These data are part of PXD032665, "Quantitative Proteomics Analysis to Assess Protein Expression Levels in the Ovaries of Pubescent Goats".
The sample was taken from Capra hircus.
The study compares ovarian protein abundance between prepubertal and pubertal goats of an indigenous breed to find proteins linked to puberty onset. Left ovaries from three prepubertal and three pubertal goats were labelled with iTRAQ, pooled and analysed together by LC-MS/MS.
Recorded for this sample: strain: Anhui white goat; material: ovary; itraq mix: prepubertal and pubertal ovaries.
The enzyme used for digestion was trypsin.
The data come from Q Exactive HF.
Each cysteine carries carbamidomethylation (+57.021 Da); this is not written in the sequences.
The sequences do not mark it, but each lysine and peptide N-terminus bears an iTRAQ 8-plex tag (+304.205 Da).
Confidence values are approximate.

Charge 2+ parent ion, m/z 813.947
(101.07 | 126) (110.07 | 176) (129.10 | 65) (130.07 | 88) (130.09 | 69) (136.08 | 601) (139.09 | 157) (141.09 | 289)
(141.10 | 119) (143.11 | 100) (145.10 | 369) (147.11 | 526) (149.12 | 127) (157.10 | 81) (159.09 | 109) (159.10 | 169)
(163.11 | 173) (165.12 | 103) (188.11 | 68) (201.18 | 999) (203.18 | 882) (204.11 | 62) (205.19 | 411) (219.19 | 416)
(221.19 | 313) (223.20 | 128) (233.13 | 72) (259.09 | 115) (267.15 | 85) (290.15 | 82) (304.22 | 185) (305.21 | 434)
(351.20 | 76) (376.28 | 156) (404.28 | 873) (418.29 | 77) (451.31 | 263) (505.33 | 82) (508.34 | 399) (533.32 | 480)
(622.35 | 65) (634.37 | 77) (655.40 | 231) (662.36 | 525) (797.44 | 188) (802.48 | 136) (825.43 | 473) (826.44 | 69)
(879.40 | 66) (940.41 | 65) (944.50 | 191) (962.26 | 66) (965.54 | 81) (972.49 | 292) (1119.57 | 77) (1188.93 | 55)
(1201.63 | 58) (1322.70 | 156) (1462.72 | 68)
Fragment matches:
  451.31 y1
  508.34 y2
  655.40 y3
  802.48 y4
  965.54 y5
  404.28 b1
  533.32 b2
  662.36 b3
  825.43 b4
  972.49 b5
  1119.57 b6
  376.28 a1
  505.33 a2
  634.37 a3
  797.44 a4
  944.50 a5
  136.08 imm. Y
Putative peptide: VEEYFFGK [near certain]
PTMs: only the fixed ones
Elemental formula: C64[13C]14H115N15[15N]2O20
Explained intensity: 39%
Cleavages seen: 7 of 7
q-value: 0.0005
From protein: Aminopeptidase (ERAP1, A0A452E0X4)
Position in protein: 397-404
Organism: Capra hircus